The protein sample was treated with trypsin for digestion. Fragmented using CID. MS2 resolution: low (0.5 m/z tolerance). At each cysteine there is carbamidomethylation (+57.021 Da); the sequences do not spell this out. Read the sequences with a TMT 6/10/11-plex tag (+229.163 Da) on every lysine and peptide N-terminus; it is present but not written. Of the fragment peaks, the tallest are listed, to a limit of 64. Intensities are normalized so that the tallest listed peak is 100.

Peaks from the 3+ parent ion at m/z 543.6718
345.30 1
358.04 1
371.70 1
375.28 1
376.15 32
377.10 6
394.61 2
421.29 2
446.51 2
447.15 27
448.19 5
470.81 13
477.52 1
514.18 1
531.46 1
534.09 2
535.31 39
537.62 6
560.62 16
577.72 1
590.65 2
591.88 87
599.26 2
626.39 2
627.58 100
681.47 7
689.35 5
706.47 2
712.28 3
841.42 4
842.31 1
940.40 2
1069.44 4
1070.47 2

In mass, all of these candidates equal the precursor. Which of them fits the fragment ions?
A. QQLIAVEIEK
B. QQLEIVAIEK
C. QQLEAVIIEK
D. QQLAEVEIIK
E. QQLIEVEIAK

QQLIEVEIAK, option E. Looking at matched b and y ions, we get 4 for A, 8 for B, 3 for C, 3 for D and 12 for E.

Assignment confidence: 0.99
Fragment assignments:
- 627.58: b9++
- 591.88: b8++
- 535.31: b7++
- 376.15: y1+
- 447.15: y2+
- 470.81: b6++
- 377.10: y1+ M+1
- 537.62: parent-H2O+++
- 448.19: y2+ M+1
- 689.35: y4+
- 1069.44: b7+
- 841.42: b5+
- 712.28: b4+
- 1070.47: b7+ M+1
- 842.31: b5+ M+1